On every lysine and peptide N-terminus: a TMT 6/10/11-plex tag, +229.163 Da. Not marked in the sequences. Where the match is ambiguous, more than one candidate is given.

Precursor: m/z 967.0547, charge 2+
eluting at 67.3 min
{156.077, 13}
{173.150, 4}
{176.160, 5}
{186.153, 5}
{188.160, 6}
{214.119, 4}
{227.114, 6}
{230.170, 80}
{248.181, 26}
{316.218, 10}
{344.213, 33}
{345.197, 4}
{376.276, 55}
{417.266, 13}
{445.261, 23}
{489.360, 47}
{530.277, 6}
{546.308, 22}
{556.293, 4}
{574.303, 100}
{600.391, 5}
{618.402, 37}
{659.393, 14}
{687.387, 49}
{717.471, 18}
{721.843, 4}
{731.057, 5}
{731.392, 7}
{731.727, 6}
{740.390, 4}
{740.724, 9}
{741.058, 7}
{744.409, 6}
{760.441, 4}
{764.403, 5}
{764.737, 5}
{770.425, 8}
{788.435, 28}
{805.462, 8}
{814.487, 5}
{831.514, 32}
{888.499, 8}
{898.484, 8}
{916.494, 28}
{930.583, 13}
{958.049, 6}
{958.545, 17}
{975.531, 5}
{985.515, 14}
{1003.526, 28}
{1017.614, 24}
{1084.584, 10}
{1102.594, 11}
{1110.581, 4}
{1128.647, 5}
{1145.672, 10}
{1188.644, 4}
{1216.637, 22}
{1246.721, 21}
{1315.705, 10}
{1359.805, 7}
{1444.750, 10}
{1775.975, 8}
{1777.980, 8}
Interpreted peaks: 214.119 (int(VN)), 230.170 (tag ion), 316.218 (a1), 344.213 (b1), 376.276 (y1), 417.266 (a2), 445.261 (b2), 489.360 (y2), 546.308 (a3), 556.293 (b3-H2O), 574.303 (b3), 600.391 (y3-H2O), 618.402 (y3), 659.393 (a4), 687.387 (b4), 717.471 (y4), 760.441 (a5), 770.425 (b5-H2O), 788.435 (b5), 814.487 (y5-NH3), 831.514 (y5), 888.499 (a6), 898.484 (b6-H2O), 916.494 (b6), 930.583 (y6), 958.049 (prec-H2O++), 958.545 (prec-NH3++), 975.531 (a7), 985.515 (b7-H2O), 1003.526 (b7), 1017.614 (y7), 1084.584 (b8-H2O), 1102.594 (b8), 1128.647 (y8-NH3), 1145.672 (y8), 1188.644 (a9), 1216.637 (b9), 1246.721 (y9), 1315.705 (b10), 1359.805 (y10), 1444.750 (b11)
Match: NTEITQSVNVELK
Assignment confidence: firm, 99%
Modified residues: only the fixed ones
Cleavages seen: 12 of 12
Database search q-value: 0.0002
Observed mass: 1932.095 Da
Residues the ladder does not order: none

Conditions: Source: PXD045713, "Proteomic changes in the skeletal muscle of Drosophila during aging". The sample originates from Drosophila melanogaster. Recorded for this sample: run type: fraction series; strain: w1118; material: thorax (skeletal muscle), male; mixed conditions: age 1 week and 8 weeks; fraction: 13. Peptides were produced with trypsin as the protease. Acquisition details: instrument Orbitrap Fusion, fragmentation HCD.